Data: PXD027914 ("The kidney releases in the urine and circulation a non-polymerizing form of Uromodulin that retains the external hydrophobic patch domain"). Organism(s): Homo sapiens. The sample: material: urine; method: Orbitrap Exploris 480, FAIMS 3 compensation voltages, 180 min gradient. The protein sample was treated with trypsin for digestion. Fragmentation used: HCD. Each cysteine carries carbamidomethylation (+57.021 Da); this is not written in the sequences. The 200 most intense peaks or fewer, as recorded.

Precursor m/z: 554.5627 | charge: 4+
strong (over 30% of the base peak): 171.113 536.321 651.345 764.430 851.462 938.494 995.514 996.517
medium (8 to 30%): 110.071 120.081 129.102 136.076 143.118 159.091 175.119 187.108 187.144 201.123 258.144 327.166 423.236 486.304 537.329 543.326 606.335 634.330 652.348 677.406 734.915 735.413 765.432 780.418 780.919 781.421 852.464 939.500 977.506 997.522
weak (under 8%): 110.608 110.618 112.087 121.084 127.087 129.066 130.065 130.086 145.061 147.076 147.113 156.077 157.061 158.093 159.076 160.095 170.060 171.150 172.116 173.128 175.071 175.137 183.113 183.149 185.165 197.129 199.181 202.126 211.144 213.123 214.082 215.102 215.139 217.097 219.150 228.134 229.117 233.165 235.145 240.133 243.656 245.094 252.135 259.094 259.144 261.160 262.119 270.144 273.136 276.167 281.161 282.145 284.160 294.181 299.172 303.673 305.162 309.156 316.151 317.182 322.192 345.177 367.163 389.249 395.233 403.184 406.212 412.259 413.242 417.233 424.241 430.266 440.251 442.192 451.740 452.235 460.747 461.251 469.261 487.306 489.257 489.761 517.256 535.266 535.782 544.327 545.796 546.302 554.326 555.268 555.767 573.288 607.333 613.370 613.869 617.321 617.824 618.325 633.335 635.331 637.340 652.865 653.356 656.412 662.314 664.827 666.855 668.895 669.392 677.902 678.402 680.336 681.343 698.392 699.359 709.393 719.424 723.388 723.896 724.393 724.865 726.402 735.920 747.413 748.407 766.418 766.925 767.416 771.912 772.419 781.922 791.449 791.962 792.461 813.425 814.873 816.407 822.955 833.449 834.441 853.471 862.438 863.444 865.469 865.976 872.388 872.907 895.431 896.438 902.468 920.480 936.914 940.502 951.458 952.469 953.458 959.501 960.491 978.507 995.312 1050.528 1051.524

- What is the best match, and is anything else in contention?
  1. FRSGSVIDQSRVLNLGPITR | firm, 99%

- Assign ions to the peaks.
  R-NH3 immonium (112.087), F immonium (120.081), F immonium+i (121.084), y1-NH3 (158.093), y1 (175.119), y4-NH3²⁺ (235.145), y4²⁺ (243.656), y2-NH3 (259.144), y2 (276.167), b6-NH3²⁺ (309.156), y3 (389.249), y4 (486.304), y4+i (487.306), b5-H2O (517.256), b5 (535.266), y5 (543.326), y5+i (544.327), a6 (606.335), a6+i (607.333), y11²⁺ (613.370), y11²⁺+i (613.869), b11²⁺ (617.321), b11²⁺+i (617.824), b11²⁺+2i (618.325), b6 (634.330), b6+i (635.331), y6 (656.412), b12²⁺ (666.855), y12-NH3²⁺ (668.895), y12-NH3²⁺+i (669.392), y12²⁺ (677.406), y12²⁺+i (677.902), y12²⁺+2i (678.402), a7 (719.424), b13²⁺ (723.388), b13²⁺+i (723.896), b13²⁺+2i (724.393), y13-NH3²⁺ (726.402), y13²⁺ (734.915), y13²⁺+i (735.413), y13²⁺+2i (735.920), b7 (747.413), b14-NH3²⁺ (771.912), b14-NH3²⁺+i (772.419), b14²⁺ (780.418), b14²⁺+i (780.919), b14²⁺+2i (781.421), b14²⁺+3i (781.922), y14²⁺ (791.449), a8 (834.441), b8 (862.438), b8+i (863.444), b16²⁺ (865.469), b16²⁺+i (865.976)

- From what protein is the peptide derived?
  Uromodulin (UMOD, P07911), residues 587 to 606.